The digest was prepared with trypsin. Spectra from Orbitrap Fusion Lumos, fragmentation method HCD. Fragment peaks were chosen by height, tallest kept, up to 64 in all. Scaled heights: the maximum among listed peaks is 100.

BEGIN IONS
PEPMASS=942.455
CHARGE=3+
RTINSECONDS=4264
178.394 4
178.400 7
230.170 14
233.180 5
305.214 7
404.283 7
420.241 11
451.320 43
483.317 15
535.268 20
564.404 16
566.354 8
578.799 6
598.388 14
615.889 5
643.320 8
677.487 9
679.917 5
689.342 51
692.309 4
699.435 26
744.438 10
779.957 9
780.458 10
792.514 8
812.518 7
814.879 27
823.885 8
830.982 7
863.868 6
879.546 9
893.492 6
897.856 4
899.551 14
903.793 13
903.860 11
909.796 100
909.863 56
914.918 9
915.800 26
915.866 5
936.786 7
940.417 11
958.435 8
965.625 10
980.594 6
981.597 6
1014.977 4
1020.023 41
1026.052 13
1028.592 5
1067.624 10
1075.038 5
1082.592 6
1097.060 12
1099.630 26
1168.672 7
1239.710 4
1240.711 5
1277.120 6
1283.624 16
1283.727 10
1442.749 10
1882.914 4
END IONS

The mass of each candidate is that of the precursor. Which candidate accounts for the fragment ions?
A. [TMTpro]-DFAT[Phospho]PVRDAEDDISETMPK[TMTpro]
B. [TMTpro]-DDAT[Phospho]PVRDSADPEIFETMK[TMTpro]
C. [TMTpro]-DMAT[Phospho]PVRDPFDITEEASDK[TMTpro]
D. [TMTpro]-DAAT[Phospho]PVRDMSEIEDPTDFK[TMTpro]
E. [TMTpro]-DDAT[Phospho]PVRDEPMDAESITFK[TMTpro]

E

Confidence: 99%
Assignments:
305.214	intact tag
420.241	b1
451.320	y1
535.268	b2
578.799	b8-H3PO4 2+
598.388	y2
643.320	b9-H3PO4 2+
689.342	b4-H3PO4
692.309	b9 2+
699.435	y3
812.518	y4
814.879	b12-H3PO4 2+
863.868	b12 2+
899.551	y5
909.796	precursor-H3PO4 3+
914.918	b14-H3PO4 2+
936.786	precursor-NH3 3+
958.435	b15-H3PO4 2+
1014.977	b16-H3PO4 2+
1020.023	y15 2+
1028.592	y6
1097.060	y17-H3PO4 2+
1099.630	y7
1442.749	y10